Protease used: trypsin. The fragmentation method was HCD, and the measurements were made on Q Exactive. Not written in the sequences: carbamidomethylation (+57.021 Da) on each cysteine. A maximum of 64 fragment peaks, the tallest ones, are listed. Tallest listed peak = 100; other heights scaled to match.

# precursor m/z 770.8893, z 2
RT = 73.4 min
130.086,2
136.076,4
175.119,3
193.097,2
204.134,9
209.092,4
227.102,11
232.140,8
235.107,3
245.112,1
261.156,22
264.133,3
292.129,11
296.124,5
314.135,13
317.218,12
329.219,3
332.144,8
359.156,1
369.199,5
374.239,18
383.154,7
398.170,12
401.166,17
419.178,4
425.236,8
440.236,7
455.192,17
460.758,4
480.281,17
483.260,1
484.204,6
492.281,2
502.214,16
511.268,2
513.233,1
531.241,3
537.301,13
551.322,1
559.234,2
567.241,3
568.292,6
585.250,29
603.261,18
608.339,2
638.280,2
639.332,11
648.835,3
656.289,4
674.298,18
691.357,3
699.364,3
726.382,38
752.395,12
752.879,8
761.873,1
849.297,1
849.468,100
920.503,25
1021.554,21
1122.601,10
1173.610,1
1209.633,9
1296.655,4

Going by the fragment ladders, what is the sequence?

Precursor (2+) at m/z 770.8893: neutral mass 1539.764 Da.

From a start of water plus a proton (19.018), the y ions read from the C-terminal end:
y1 175.119: +156.101 = R
y2 232.140: +57.021 = G
y3 369.199: +137.059 = H
y4 440.236: +71.037 = A
y5 568.292: +128.056 = Q
y6 639.332: +71.040 = A
y8 849.468: +210.136 = tentatively L/I + P, order unknown
y9 920.503: +71.035 = A
y10 1021.554: +101.051 = T
y11 1122.601: +101.047 = T
y12 1209.633: +87.032 = S
y13 1296.655: +87.022 = S
What remains between the final y ion and the whole peptide (MH+)? 244.12 = tentatively F + P, or L/I + M, order unknown

Reading the b ions from the N-terminus, with a proton (1.007) as the start:
b2 245.112: +244.105 = tentatively F + P, or L/I + M, or M(+15.99) + P, order unknown
b3 332.144: +87.032 = S
b4 419.178: +87.034 = S

Partial sequence: [gap 244.105]SSTTA[gap 210.136]AQAHGR.

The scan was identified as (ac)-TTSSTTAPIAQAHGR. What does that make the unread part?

Gap 244.105 -> (ac)-TT (244.106)
Gap 210.136 -> PI (210.137)
The peptide's calculated mass is 1539.764 Da.

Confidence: 99%
Peak annotations: 849.468 is y8+, 920.503 is y9+, 1021.554 is y10+, 674.298 is b7-H2O+, 603.261 is b6-H2O+, 401.166 is b4-H2O+, 502.214 is b5-H2O+, 314.135 is b3-H2O+, 639.332 is y6+, 227.102 is b2-H2O+, 1122.601 is y11+, 1209.633 is y12+, 425.236 is y8++, 332.144 is b3+, 232.140 is y2+, 440.236 is y4+, 568.292 is y5+, 369.199 is y3+, 419.178 is b4+, 460.758 is y9++, 1296.655 is y13+, 175.119 is y1+, 699.364 is y14++, 648.835 is y13++, 245.112 is b2+